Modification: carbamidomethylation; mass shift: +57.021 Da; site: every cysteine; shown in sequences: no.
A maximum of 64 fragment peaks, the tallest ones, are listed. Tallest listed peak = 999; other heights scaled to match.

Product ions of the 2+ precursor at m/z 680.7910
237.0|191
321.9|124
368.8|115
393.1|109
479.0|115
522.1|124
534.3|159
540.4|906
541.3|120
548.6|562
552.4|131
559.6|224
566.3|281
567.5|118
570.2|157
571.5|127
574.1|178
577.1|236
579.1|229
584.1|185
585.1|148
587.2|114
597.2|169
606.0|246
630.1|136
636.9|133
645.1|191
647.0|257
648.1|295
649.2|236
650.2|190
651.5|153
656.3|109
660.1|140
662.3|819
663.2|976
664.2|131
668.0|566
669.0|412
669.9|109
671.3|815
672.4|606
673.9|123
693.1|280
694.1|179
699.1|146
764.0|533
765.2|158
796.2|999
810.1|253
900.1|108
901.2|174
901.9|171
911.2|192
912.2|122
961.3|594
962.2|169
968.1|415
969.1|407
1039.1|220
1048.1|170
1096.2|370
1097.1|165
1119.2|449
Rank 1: TYGAGFASDDNSR (0.99)
PTMs: none | Precursor mass error: -1.2 ppm | Intensity explained: 31% | Bond coverage: 8 of 12 | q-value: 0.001 | Taxon: Ceratopteris richardii | Observed mass: 1359.567 Da | Order taken from the database: D9-R13
Matched peaks: 321.9 -> b3, 393.1 -> b4, 548.6 -> y11^2+, 579.1 -> b6-H2O, 597.2 -> b6, 606.0 -> y5, 630.1 -> y12^2+, 668.0 -> b7, 671.3 -> parent-H2O^2+, 693.1 -> y6, 764.0 -> y7, 765.2 -> y7 isotope, 911.2 -> y8, 912.2 -> y8 isotope, 968.1 -> y9, 1039.1 -> y10, 1096.2 -> y11, 1097.1 -> y11 isotope

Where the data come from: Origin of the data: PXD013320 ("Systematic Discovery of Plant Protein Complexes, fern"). The biological material was derived from Ceratopteris richardii. Sample conditions: run type: fraction series; material: frond extract; extract: native extract, size exclusion chromatography. Digestion protease: trypsin. Instrument = Orbitrap Fusion. Fragment tolerance: 0.5 m/z.